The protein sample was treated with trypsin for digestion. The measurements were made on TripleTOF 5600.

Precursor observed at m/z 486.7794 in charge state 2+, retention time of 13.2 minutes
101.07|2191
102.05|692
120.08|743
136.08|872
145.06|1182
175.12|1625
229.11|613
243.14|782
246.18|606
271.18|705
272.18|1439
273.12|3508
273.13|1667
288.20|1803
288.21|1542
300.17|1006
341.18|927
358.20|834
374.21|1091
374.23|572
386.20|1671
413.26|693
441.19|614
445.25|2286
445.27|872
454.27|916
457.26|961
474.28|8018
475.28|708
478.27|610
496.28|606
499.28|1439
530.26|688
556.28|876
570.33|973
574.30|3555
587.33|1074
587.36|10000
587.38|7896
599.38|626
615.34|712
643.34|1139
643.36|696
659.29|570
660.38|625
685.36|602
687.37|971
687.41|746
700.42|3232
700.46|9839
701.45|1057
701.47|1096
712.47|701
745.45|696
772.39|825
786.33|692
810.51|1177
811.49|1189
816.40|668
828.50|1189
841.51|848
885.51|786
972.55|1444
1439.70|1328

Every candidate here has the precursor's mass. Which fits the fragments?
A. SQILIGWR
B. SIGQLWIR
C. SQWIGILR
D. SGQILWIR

D: SGQILWIR.

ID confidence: 0.90
Annotation: 587.36: y4, 700.46: y5, 474.28: y3, 273.12: b3, 101.07: imm Q, 288.20: y2, 386.20: b4, 175.12: y1, 499.28: b5, 811.49: y6-NH3, 828.50: y6, 145.06: b2, 570.33: y4-NH3, 457.26: y3-NH3, 885.51: y7, 271.18: y2-NH3, 478.27: precursor-NH3++, 685.36: b6